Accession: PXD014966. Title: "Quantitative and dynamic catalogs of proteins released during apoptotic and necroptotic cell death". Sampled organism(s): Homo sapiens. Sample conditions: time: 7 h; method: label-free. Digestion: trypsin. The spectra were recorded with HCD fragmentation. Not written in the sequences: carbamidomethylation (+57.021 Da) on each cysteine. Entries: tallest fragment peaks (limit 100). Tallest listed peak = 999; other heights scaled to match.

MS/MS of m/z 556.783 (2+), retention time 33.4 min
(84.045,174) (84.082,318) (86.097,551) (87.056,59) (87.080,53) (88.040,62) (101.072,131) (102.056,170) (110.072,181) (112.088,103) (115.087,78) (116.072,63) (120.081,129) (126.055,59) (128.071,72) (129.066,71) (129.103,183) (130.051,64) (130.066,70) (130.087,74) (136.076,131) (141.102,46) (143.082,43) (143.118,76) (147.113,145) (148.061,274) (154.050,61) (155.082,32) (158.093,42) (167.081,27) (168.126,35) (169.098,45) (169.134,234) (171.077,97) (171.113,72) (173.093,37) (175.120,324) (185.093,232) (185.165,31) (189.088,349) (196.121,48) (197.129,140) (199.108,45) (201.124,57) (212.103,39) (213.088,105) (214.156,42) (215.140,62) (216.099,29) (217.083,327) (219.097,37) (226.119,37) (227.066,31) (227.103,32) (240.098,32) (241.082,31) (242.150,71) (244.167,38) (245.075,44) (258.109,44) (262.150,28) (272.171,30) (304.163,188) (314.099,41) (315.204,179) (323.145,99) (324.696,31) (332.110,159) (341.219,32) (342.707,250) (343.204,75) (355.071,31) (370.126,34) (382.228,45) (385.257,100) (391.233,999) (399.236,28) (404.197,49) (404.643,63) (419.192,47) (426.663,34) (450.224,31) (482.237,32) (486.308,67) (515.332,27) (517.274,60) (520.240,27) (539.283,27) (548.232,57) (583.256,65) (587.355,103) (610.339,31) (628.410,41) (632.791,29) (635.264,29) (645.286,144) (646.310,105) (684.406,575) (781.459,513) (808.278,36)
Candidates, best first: {"SEDPPTTPIR": "confident, 99%"}
Modifications: none; Calculated mass: 1111.5510 Da; Backbone bonds with an ion: 7 of 9; From protein: TP53-binding protein 1 (TP53BP1, Q12888); Position in protein: 1050-1059; Organism: Homo sapiens
Identified fragments: 175.120 y1 +R; 385.257 y3 +PI; 486.308 y4 +T; 587.355 y5 +T; 684.406 y6 +P; 342.707 y6++; 781.459 y7 +P; 391.233 y7++; 217.083 b2 +SE; 332.110 b3 +D; 158.093 y1-NH3; 382.228 y7-H2O++; 314.099 b3-H2O; 189.088 a2; 171.113 int(PT-CO); 185.093 int(DP-CO); 199.108 int(PT); 213.088 int(DP); 84.045 Imm-E-H2O; 86.097 Imm-L/I; 88.040 Imm-D; 102.056 Imm-E; 112.088 Imm-R-NH3